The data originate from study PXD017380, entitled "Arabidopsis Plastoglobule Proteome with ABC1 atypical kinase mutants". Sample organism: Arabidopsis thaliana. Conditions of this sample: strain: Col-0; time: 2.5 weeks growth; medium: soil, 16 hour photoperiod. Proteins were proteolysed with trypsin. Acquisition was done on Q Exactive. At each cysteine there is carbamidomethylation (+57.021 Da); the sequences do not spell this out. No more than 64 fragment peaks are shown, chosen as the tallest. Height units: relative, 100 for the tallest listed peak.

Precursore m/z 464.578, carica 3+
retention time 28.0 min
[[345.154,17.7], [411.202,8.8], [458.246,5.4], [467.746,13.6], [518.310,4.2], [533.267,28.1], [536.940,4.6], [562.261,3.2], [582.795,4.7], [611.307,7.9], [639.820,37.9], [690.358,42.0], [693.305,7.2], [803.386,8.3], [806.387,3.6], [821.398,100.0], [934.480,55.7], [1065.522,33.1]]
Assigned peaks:
* 411.202 = y8^2+
* 458.246 = b5
* 467.746 = y9^2+
* 518.310 = y5
* 533.267 = y10^2+
* 582.795 = y11^2+
* 611.307 = y12^2+
* 639.820 = y13^2+
* 690.358 = y7
* 803.386 = y8-H2O
* 821.398 = y8
* 934.480 = y9
* 1065.522 = y10
Candidate: IGGVMIMGDRGTGK
Probability correct: 99%
Also possible: none close
Chemical formula: C57H102N18O18S2
Monoisotopic mass: 1390.7061 Da
Explained intensity: 91%
Cleavages seen: 8 of 13